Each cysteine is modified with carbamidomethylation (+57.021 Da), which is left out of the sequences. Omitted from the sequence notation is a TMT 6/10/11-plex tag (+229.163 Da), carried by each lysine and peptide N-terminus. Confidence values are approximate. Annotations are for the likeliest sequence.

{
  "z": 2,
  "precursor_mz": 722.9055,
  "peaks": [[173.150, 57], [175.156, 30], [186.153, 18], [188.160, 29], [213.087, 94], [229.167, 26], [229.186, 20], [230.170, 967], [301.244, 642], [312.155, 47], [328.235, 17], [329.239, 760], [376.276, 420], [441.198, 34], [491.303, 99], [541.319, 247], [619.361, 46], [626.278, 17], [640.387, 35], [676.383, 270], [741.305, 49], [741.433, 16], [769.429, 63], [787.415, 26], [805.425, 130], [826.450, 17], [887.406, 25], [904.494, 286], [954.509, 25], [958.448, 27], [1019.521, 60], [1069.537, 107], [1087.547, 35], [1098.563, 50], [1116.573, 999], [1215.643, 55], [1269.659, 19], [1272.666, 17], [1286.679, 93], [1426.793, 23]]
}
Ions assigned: 213.087 [internal PD], 230.170 [whole tag], 301.244 [a1], 312.155 [internal PDV], 329.239 [b1], 376.276 [y1], 441.198 [internal PDVE], 491.303 [y2], 541.319 [b3], 619.361 [y3], 626.278 [internal PDVEGQ], 640.387 [b4], 676.383 [y4], 741.433 [a5], 769.429 [b5], 787.415 [y5-18], 805.425 [y5], 826.450 [b6], 904.494 [y6], 954.509 [b7], 1019.521 [y7], 1069.537 [b8], 1098.563 [y8-18], 1116.573 [y8]
Best candidate: VPDVEGQDK (confidence 0.99)
Modified residues: only the fixed ones
Monoisotopic mass: 1443.7975 Da
Precursor mass error: -0.7 ppm
Matched intensity: 91%
Backbone bonds with an ion: 8 of 8
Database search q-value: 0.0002

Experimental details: Species sampled: Staphylococcus aureus. Recorded for this sample: tmt mix: ticagrelor doses and temperatures (2D thermal proteome profiling). Cleavage enzyme: trypsin. Instrument: Q Exactive.